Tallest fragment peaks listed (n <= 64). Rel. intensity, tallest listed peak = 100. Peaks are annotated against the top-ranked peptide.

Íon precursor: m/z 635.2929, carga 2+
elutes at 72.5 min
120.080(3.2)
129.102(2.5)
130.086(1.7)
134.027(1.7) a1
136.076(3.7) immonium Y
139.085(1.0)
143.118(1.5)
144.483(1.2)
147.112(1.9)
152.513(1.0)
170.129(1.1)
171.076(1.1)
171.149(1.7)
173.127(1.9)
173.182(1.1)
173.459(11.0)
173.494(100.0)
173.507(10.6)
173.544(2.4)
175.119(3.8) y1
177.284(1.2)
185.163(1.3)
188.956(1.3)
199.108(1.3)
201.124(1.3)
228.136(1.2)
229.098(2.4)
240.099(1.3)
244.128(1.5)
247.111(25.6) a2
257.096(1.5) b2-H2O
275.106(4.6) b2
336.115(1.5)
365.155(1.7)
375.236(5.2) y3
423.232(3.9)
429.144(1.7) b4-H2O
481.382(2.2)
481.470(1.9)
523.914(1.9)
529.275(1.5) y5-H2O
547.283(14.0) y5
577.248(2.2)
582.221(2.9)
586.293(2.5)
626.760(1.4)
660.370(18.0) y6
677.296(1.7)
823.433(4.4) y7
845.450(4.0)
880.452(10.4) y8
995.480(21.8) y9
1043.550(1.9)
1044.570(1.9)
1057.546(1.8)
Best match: C(cm)LDGYIGDSIR, firm
Modified residues: carboxymethylation on C1 | Precursor mass error: +0.4 ppm | Measured neutral mass: 1268.571 Da | Residues whose order the peaks leave open: C1-L2, G7-D8, S9-I10

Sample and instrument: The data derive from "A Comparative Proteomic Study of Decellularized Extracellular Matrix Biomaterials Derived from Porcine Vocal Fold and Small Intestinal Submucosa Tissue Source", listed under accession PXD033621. The biological material was derived from Sus scrofa. The protease used was trypsin. Instrument of acquisition: Orbitrap Fusion.